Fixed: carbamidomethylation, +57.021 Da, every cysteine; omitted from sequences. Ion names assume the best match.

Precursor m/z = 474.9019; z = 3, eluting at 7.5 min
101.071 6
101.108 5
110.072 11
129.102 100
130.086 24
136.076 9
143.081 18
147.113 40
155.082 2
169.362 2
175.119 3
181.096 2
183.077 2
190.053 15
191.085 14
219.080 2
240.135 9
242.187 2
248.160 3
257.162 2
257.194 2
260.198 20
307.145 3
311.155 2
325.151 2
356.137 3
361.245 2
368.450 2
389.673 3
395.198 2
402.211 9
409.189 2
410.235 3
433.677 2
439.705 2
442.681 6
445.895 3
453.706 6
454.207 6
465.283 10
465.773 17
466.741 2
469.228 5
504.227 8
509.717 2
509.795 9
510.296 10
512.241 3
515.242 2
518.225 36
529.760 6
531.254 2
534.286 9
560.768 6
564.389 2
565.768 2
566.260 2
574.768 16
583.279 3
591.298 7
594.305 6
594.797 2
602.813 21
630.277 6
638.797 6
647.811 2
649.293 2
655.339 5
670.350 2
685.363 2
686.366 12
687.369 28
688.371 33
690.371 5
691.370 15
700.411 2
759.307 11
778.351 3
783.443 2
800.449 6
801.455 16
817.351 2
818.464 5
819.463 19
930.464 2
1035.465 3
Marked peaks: 101.071: imm Q | 101.108: imm K | 110.072: imm H | 129.102: y1-18 | 130.086: y1-17 | 147.113: y1 | 191.085: a2 | 219.080: b2 | 257.162: y2-18 | 325.151: b5(2+) | 356.137: b3 | 389.673: b6(2+) | 402.211: y9(3+) | 445.895: y10(3+) | 453.706: b7(2+) | 454.207: b7(2+) 13C | 469.228: precursor-17(3+) | 509.717: b8-17(2+) | 512.241: b4 | 518.225: b8(2+) | 534.286: y8(2+) | 565.768: b9-18(2+) | 566.260: b9-17(2+) | 574.768: b9(2+) | 594.305: y9-17(2+) | 602.813: y9(2+) | 630.277: b10-17(2+) | 638.797: b10(2+) | 649.293: b5 | 778.351: b6
Proposed peptides:
1. SMHRHEQELQK (0.99)
Mods: none; Calculated monoisotopic mass: 1421.6834 Da; Error: +0.3 ppm; Share of listed intensity explained: 49%; Bonds covered: 10 of 10; Precursor neutral mass: 1421.684 Da

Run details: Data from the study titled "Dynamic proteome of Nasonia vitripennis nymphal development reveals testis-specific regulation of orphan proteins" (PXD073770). Species of origin: Nasonia vitripennis. The proteins underwent trypsin digestion. Spectra from Q Exactive HF.